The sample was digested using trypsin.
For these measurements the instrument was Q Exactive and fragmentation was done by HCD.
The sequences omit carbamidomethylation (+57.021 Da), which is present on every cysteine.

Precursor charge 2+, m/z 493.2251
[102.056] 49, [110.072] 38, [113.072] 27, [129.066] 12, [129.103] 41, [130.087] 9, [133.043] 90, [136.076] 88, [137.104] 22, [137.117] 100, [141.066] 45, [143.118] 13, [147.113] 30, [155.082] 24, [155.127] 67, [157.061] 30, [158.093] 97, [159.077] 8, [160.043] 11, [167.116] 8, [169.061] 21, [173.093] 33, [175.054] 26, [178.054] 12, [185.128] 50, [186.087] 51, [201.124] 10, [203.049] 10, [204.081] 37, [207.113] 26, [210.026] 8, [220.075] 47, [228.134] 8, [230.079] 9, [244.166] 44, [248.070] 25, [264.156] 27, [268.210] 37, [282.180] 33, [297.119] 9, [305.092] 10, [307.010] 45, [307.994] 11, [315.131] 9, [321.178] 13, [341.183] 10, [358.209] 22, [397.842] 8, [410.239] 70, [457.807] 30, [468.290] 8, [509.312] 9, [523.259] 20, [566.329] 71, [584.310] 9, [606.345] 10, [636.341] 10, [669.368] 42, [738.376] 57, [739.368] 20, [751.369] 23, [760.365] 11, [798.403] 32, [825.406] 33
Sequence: CSGDGVGAPR(+10.01)
Conf.: 99%
Could also be: none
Formula: C31[13C]6H62N10[15N]4O15S | Matched intensity: 28% | Backbone bonds with an ion: 8 of 9 | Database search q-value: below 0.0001 | Stretches of unproven order: G7-A8
Marked peaks:
  133.04 a1
  167.12 y1-H2O
  185.13 y1
  220.08 a2
  228.13 internal VGA
  230.08 internal GDG
  248.07 b2
  282.18 y2
  305.09 b3
  341.18 y7²⁺
  410.24 y4
  509.31 y5
  566.33 y6
  738.38 y8
  825.41 y9